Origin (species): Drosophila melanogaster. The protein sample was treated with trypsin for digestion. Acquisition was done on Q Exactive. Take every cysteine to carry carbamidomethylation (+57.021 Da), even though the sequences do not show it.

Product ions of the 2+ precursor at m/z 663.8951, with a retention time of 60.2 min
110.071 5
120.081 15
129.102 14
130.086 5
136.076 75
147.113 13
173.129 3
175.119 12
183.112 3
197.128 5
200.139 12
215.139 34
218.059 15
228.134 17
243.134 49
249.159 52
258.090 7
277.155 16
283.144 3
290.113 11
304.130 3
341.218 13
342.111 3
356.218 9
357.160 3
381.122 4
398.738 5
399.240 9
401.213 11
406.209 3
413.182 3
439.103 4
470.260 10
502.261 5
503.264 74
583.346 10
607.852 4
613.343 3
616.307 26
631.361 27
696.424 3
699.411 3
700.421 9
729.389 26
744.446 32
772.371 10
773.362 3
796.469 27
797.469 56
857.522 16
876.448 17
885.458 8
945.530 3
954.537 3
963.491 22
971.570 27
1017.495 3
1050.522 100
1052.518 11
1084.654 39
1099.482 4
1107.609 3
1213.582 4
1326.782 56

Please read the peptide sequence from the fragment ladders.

The neutral mass of the precursor (m/z 663.8951, 2+) is 1325.776 Da.

The y series is read from the C-terminus and starts from water plus a proton (19.018):
y1 147.113: +128.095 = K
y3 406.209: +259.096 = perhaps C(+57.02) + V, or M + Q (order unknown)
y4 503.264: +97.055 = P
y5 631.361: +128.097 = K
y6 744.446: +113.085 = L/I
y7 857.522: +113.076 = L/I
y8 971.570: +114.048 = N
y9 1084.654: +113.084 = L/I
Delta (MH+ - last y): 242.13 = perhaps E + L/I, or K + N (order unknown)

b ions read from the N-terminal end; the starting point is a proton (1.007):
b2 243.134: +242.127 = perhaps E + L/I, or K + N (order unknown)
b3 356.218: +113.084 = L/I
b4 470.260: +114.042 = N
b5 583.346: +113.086 = L/I
b6 696.424: +113.078 = L/I

These steps get as far as [gap 242.127]LNLLKP[gap 259.096]K, leaving the gaps open. I and L are not distinguished.

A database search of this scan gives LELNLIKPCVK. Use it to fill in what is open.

Gap 242.127 -> LE (242.127)
Gap 259.096 -> C[Carbamidomethyl]V (259.099)
Total: 1325.774 Da calculated, 1325.776 Da from the precursor.

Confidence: 0.99
Assignments:
* 503.264 = y4
* 1326.782 = p
* 243.134 = b2
* 1084.654 = y9
* 215.139 = a2
* 744.446 = y6
* 631.361 = y5
* 971.570 = y8
* 857.522 = y7
* 129.102 = y1-18
* 147.113 = y1
* 341.218 = int. LNL
* 583.346 = b5
* 470.260 = b4
* 356.218 = b3
* 130.086 = y1-17
* 357.160 = int. PCV
* 406.209 = y3
* 696.424 = b6
* 954.537 = y8-17
Further peaks fit a co-eluting peptide: LYSSFLNTPER/2 at m/z 663.84, with y1 175.119, b2 277.155, y3 401.213, y4 502.261, y5 616.307, y6 729.389, y8 963.491, y9 1050.522, y10 1213.582